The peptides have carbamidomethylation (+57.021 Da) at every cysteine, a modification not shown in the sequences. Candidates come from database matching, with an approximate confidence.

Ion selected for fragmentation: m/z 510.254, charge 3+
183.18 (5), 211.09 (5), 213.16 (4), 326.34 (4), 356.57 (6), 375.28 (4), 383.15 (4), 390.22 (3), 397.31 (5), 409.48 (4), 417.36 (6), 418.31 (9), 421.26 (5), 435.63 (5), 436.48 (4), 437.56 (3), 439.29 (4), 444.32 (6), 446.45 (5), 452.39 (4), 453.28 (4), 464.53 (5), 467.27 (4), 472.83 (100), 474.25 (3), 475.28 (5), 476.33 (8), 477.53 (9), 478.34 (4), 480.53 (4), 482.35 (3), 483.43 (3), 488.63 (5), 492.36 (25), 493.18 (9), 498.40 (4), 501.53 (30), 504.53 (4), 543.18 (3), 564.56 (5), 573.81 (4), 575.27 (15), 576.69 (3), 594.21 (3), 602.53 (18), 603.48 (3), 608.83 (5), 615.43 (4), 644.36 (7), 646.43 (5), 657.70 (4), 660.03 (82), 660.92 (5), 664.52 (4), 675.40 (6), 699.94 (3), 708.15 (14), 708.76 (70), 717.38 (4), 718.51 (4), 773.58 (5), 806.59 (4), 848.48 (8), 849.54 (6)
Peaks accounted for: 390.22 [y_3], 575.27 [y_5], 492.36 [y_9++], 602.53 [y_11++], 660.03 [y_12++], 708.76 [y_13++], 472.83 [y_13+++], 211.09 [b_2], 477.53 [b_9++], 183.18 [a_2]
What it could be:
#1 LPDGYLSAHANQSR	0.99
Modifications: none; Formula: C65H101N21O22; Theoretical neutral mass: 1527.7430 Da; Intensity explained: 54%; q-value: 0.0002; Source protein: Dipeptidase (MXAN_6589, Q1CY13); Species: Myxococcus xanthus; Order taken from the database: G4-Y5, L6-H9, A10-N11, Q12-R14

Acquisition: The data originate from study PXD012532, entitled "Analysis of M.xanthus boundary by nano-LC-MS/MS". This sample is of Myxococcus xanthus DK 1622 origin. The sample: strain: DK1622; material: colony cells from interaction zone; medium: CTT agar (1.5%); pairing: wild type with wild type (non-boundary); genotype: wild type. enzyme=trypsin. The mass spectrometer used was LTQ Orbitrap Velos, with CID as the fragmentation method. Fragments were measured at unit resolution, so match them within 0.5 m/z.